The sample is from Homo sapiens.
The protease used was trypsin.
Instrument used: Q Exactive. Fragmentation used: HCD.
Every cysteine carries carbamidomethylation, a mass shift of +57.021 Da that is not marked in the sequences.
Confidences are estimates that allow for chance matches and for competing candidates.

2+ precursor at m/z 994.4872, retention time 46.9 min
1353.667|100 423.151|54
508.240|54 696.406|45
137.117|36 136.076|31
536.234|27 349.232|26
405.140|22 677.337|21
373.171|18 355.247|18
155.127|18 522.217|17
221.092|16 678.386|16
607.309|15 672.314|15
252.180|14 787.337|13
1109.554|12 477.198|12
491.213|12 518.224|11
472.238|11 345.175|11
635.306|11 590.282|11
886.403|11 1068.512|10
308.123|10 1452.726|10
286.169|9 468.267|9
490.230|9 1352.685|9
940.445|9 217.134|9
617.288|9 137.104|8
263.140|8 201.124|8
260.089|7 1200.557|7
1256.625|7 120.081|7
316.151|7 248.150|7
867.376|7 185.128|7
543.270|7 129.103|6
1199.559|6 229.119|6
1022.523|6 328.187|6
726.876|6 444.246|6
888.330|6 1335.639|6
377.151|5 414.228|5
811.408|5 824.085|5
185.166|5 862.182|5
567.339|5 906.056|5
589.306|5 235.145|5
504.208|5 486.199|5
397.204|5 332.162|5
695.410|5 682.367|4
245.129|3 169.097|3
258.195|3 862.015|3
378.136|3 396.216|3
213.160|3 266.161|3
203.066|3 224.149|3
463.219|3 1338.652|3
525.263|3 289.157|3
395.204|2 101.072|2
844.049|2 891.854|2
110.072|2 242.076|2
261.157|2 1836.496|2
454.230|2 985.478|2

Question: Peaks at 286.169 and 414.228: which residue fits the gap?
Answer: A difference of 128.059 is observed; it matches glutamine (Q), residue mass 128.059.

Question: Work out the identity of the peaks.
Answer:
* 1353.667 = y11
* 423.151 = b4
* 508.240 = a5
* 137.117 = y1-H2O
* 136.076 = immonium Y
* 536.234 = b5
* 405.140 = b4-H2O
* 677.337 = y11^2
* 373.171 = internal GSDI
* 155.127 = y1
* 221.092 = b2
* 607.309 = a6
* 672.314 = y5
* 787.337 = y6
* 1109.554 = y9
* 518.224 = b5-H2O
* 635.306 = b6
* 886.403 = y7
* 308.123 = b3
* 1452.726 = y12
* 286.169 = y2
* 468.267 = internal PFSK(+8)
* 217.134 = internal PF-CO
* 617.288 = b6-H2O
* 201.124 = internal DI-CO
* 260.089 = internal GSD
* 1256.625 = y10
* 120.081 = immonium F
* 316.151 = internal SDI
* 543.270 = y4
* 229.119 = internal DI
* 1022.523 = y8
* 328.187 = internal DIV
* 726.876 = y12^2
* 1335.639 = y11-H2O
* 414.228 = y3
* 185.166 = internal IV-CO
* 567.339 = internal PFSK(+8)V
* 397.204 = y3-NH3
* 332.162 = internal PFS
* 682.367 = internal PFSK(+8)VD
* 245.129 = internal PF
* 396.216 = y3-H2O
* 213.160 = internal IV
* 203.066 = internal SD
* 224.149 = internal SK(+8)
* 525.263 = y4-H2O
* 101.072 = immonium Q
* 242.076 = internal GSD-H2O
* 985.478 = parent-H2O^2

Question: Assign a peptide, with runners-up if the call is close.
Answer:
1) YGSDIVPFSK(+8)VDEEQMK(+8) | 0.99

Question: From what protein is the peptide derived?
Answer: X-ray repair cross-complementing protein 5 (XRCC5, P13010), residues 316 to 332.

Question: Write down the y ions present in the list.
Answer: y1, y2, y3, y4, y5, y6, y7, y8, y9, y10, y11 and y12.

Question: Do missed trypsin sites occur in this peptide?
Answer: Missed sites: 0.

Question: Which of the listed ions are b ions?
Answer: b2, b3, b4, b5 and b6.